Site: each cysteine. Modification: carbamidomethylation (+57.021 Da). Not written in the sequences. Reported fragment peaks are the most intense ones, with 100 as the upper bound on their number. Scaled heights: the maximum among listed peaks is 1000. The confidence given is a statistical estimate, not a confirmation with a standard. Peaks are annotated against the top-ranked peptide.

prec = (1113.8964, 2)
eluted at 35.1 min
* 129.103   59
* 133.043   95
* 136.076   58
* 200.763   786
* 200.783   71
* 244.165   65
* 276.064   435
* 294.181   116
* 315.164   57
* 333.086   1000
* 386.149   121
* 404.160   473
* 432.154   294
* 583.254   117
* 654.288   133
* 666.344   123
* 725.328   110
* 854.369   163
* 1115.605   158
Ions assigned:
b3+: 333.086
a4+: 404.160
b2+: 276.064
b4+: 432.154
y7+: 854.369
y5+: 654.288
y4+: 583.254
y2+: 294.181
y6+: 725.328
a1+: 133.043
y1-H2O+: 129.103
imm. Y: 136.076
Assignment: CDGVYDCDDGTDEAACEFK, probability 0.90
Explained intensity: 69%
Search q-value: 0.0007
From protein: CD109 antigen (LOC413980, A0A7M7R9K9)
Position in protein: 746-764
Organism: Apis mellifera

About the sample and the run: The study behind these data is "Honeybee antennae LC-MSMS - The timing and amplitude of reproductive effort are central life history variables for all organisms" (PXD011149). The analysed material came from Apis mellifera. Nurse bee antennae homogenized in liquid nitrogen, urea/thiourea/CHAPS lysis, trypsin digestion, high pH reversed-phase fractionation into 7 fractions; nano-LC-MS/MS on Q Exactive HF with EASY-nLC 1200; label-free quantification in PEAKS. Proteolysis: trypsin.